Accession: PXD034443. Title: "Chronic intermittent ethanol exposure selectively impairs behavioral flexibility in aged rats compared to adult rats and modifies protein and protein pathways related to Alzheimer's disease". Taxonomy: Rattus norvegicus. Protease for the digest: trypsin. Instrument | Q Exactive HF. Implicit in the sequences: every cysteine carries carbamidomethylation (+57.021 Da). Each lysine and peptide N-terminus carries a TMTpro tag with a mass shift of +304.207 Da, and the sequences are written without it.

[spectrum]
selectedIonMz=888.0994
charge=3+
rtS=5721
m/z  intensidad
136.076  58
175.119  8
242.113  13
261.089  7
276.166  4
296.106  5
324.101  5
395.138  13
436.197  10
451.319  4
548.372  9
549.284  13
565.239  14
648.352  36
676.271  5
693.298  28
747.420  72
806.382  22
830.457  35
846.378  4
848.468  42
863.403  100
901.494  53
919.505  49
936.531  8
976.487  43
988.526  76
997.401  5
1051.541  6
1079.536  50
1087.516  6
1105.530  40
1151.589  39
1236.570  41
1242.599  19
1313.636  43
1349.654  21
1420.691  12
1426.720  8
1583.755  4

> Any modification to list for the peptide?
None.

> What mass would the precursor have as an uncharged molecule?
2661.276 Da, found by subtracting 1.00728 from the m/z and multiplying the difference by 3.

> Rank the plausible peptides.
EDVVTACYALMELGIQECTR
Chance of being right: 99%

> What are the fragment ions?
175.119 y1 +R, 276.166 y2 +T, 436.197 y3 +C, 565.239 y4 +E, 693.298 y5 +Q, 806.382 y6 +I, 863.403 y7 +G, 976.487 y8 +L, 1105.530 y9 +E, 1236.570 y10 +M, 1349.654 y11 +L, 1420.691 y12 +A, 1583.755 y13 +Y, 549.284 b2 +ED, 648.352 b3 +V, 747.420 b4 +V, 848.468 b5 +T, 919.505 b6 +A, 1079.536 b7 +C, 1242.599 b8 +Y, 1313.636 b9 +A, 1426.720 b10 +L, 676.271 y5-NH3, 846.378 y7-NH3, 1087.516 y9-H2O, 830.457 b5-H2O, 901.494 b6-H2O, 1051.541 a7, 261.089 internal ME, 296.106 internal CY-CO, 324.101 internal CY, 395.138 internal ACY, 136.076 imm(Y)

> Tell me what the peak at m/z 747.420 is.
The ion b4 accounts for m/z 747.420: the first 4 residues (EDVV), charge 1+.